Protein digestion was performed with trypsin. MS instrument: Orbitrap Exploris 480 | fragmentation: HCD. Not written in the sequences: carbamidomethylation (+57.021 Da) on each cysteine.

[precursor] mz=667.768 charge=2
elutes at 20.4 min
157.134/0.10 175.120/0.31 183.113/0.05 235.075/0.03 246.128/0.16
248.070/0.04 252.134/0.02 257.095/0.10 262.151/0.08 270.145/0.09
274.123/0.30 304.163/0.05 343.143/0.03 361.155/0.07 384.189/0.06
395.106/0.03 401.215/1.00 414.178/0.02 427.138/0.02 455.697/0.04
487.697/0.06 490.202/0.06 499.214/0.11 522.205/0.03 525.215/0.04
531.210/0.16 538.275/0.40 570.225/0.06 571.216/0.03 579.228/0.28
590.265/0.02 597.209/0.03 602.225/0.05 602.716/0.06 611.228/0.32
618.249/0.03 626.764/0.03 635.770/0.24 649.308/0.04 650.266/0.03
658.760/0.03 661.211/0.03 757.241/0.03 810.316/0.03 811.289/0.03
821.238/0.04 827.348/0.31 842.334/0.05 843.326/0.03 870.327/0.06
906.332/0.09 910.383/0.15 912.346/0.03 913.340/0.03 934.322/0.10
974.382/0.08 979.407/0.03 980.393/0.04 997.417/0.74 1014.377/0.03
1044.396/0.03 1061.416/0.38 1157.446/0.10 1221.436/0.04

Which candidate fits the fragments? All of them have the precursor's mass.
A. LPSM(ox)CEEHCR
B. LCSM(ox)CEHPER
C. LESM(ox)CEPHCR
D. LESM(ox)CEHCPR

Choose B, LCSM(ox)CEHPER. Match counts for b and y ions: 3 for A, 14 for B, 3 for C and 3 for D.

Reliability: 0.99
Explained peaks: y1 175.120, int SM(ox) 235.075, a2 246.128, int CS 248.070, b2 274.123, y2 304.163, b3-H2O 343.143, b3 361.155, y3-NH3 384.189, int CSM(ox) 395.106, y3 401.215, y6++ 414.178, int CEH 427.138, y7-CH4SO++ 455.697, y7++ 487.697, y8-CH4SO++ 499.214, y8-H2O++ 522.205, y8++ 531.210, y4 538.275, y9-CH4SO++ 579.228, y9-H2O++ 602.225, y9-NH3++ 602.716, y9++ 611.228, precursor-CH4SO++ 635.770, y5-H2O 649.308, precursor-H2O++ 658.760, y6-NH3 810.316, y6 827.348, b7-CH4SO 870.327, a7 906.332, y7-CH4SO 910.383, b7 934.322, y7 974.382, y8-CH4SO 997.417, y8-NH3 1044.396, y8 1061.416, y9-CH4SO 1157.446